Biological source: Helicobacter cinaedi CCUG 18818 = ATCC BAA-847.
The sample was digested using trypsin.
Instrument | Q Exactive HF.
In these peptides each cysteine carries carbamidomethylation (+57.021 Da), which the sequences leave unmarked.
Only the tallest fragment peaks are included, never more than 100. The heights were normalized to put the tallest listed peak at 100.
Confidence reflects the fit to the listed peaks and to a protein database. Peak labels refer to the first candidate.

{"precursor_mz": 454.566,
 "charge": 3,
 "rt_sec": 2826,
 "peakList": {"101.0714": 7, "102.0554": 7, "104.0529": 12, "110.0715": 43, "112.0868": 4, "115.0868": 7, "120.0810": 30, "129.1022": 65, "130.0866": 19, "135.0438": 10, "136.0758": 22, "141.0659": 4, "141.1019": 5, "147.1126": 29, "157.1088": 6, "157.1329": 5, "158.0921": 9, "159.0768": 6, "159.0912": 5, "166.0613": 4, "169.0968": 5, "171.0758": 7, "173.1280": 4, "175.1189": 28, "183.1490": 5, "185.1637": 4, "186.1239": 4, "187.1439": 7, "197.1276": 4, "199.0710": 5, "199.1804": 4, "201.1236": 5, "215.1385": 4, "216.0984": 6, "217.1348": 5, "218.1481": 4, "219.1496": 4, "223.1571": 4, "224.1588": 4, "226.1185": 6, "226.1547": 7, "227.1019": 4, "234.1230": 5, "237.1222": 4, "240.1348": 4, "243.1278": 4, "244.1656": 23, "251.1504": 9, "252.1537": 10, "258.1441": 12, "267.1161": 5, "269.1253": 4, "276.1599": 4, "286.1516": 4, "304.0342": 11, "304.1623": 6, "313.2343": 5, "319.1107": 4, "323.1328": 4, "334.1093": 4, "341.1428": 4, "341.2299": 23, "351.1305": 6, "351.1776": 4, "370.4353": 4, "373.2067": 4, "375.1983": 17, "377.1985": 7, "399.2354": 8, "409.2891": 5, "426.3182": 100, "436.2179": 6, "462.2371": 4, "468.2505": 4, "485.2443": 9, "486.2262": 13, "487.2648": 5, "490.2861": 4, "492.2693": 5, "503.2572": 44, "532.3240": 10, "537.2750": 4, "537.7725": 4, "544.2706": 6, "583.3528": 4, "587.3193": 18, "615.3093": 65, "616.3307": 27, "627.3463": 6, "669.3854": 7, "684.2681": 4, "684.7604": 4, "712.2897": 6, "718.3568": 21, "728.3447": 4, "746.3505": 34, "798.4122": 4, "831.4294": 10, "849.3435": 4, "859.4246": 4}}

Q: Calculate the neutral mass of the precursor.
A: By the relation M = (m/z − 1.00728) × 3, M is 1360.676 Da.

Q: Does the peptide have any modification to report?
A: Negative.

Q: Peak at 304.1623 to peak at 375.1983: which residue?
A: The interval measures 71.0360 and matches alanine (A), residue mass 71.0371.

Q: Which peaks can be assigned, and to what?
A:
175.1189	y1 +R
304.1623	y2 +E
375.1983	y3 +A
503.2572	y4 +Q
399.2354	b3 +RLE
615.3093	b5 +SE
746.3505	b6 +M
157.1088	y1-H2O
158.0921	y1-NH3
286.1516	y2-H2O
485.2443	y4-H2O
486.2262	y4-NH3
243.1278	y4-H2O²⁺
728.3447	b6-H2O
718.3568	a6
101.0714	imm(Q)
102.0554	imm(E)
104.0529	imm(M)
112.0868	imm(R-NH3)

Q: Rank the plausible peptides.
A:
- RLESEMIQAER: 99%